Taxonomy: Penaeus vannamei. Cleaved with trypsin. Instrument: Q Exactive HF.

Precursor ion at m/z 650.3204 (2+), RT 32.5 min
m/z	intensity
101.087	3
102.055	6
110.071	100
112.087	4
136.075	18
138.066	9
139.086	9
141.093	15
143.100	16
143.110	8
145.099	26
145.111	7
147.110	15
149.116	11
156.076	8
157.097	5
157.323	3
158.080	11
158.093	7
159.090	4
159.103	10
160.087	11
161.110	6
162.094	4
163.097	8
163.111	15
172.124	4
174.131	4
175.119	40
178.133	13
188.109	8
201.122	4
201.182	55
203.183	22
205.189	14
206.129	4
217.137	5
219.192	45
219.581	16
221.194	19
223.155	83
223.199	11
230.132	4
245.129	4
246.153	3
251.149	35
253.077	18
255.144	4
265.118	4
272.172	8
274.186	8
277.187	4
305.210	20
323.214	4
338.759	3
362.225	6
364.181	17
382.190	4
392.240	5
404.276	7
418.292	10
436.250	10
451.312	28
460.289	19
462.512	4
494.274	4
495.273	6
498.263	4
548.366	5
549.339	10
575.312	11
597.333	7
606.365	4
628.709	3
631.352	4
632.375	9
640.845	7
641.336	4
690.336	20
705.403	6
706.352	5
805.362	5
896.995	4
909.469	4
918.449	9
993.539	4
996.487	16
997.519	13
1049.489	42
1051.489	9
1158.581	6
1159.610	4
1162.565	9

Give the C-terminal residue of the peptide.
Arginine, i.e. R.

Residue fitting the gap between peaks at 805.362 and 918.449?
Here the gap is 113.087, a match for leucine or isoleucine (L/I) with its residue mass of 113.084.

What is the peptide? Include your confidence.
HIMIDDDLTAR - near certain

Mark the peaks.
- 110.07: imm. H
- 112.09: imm. R-NH3
- 158.09: y1-NH3
- 175.12: y1
- 223.16: a2
- 246.15: y2
- 251.15: b2
- 364.18: b3-H2O
- 382.19: b3
- 460.29: y4
- 495.27: b4
- 575.31: y5
- 690.34: y6
- 805.36: y7
- 918.45: y8
- 1049.49: y9
- 1162.57: y10

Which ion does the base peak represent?
The ion imm. H accounts for m/z 110.071: the immonium ion of histidine.